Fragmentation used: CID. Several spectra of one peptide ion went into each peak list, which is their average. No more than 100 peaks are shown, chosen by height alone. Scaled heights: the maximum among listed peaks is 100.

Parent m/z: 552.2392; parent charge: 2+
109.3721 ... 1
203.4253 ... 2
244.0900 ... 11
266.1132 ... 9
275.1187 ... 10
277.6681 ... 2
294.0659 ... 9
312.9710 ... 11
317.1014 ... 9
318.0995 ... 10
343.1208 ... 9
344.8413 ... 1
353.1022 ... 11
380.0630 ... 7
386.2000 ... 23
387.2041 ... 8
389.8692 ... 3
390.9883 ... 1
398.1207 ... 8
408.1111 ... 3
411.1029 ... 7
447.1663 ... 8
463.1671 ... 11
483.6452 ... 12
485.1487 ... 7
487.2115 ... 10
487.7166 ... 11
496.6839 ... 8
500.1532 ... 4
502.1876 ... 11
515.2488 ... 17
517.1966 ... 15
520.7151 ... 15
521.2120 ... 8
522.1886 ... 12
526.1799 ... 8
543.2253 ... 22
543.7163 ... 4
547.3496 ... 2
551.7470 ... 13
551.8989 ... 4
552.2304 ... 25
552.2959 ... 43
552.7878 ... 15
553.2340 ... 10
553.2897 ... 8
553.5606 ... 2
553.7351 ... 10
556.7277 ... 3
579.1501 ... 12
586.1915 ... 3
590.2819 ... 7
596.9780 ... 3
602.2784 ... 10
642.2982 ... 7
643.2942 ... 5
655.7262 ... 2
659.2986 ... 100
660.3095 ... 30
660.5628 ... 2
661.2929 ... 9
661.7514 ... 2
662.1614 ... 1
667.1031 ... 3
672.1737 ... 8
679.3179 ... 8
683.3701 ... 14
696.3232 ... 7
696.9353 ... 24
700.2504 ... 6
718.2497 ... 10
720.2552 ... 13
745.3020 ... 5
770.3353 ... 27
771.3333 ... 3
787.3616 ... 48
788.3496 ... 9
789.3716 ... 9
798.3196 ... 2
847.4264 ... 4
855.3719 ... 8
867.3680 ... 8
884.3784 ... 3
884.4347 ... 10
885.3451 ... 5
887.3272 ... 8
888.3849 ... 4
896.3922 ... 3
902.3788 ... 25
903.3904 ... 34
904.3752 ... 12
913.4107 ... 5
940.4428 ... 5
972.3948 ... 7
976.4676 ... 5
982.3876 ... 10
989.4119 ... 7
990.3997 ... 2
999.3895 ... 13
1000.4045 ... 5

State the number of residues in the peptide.
10 residues in total.

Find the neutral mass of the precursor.
That works out to 1102.464 Da: (m/z − 1.00728) × 2.

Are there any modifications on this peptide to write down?
No, none to report.

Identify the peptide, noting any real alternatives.
NSDQGSEPNR
Certainty: 99%

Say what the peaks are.
659.2986 is y6; 787.3616 is y7; 660.3095 is y6+i; 770.3353 is y7-17; 902.3788 is y8; 552.2304 is precursor(2+); 543.2253 is precursor-18(2+); 515.2488 is y4; 244.0900 is int DQ; 602.2784 is y5; 718.2497 is b7; 317.1014 is b3; 989.4119 is y9; 972.3948 is y9-17; 485.1487 is b5-17; 885.3451 is y8-17; 543.7163 is precursor-17(2+); 771.3333 is y7-17+i; 884.3784 is y8-18; 990.3997 is y9+i